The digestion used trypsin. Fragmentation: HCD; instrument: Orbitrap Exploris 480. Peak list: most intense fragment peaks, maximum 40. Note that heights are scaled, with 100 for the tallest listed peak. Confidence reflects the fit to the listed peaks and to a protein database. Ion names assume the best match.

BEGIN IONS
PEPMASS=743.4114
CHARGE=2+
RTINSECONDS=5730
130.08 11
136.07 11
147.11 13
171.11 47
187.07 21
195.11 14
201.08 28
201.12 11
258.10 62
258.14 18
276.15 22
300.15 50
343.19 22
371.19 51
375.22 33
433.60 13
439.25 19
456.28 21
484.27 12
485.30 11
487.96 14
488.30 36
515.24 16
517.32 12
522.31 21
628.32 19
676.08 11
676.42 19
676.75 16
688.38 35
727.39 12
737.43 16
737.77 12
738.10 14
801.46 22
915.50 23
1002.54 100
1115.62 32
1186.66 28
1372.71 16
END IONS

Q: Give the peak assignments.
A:
mz,ion
130.08,y1-NH3
147.11,y1
171.11,b2
187.07,GE internal
201.08,EA internal
201.12,LS internal
258.10,GEA internal
258.14,y2-H2O
276.15,y2
300.15,b3
371.19,b4
375.22,y3
456.28,a5
484.27,b5
488.30,y4
688.38,y6
801.46,y7
915.50,y8
1002.54,y9
1115.62,y10
1186.66,y11
1372.71,y13

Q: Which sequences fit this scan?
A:
  LGEALSNLAEIVEK	confident

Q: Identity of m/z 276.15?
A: m/z 276.15 corresponds to y2, i.e. the last 2 residues (EK), charge 1+.

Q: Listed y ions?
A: y1, y2, y3, y4, y6, y7, y8, y9, y10, y11 and y13.

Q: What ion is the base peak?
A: m/z 1002.54 represents y9, namely the last 9 residues (SNLAEIVEK), charge 1+.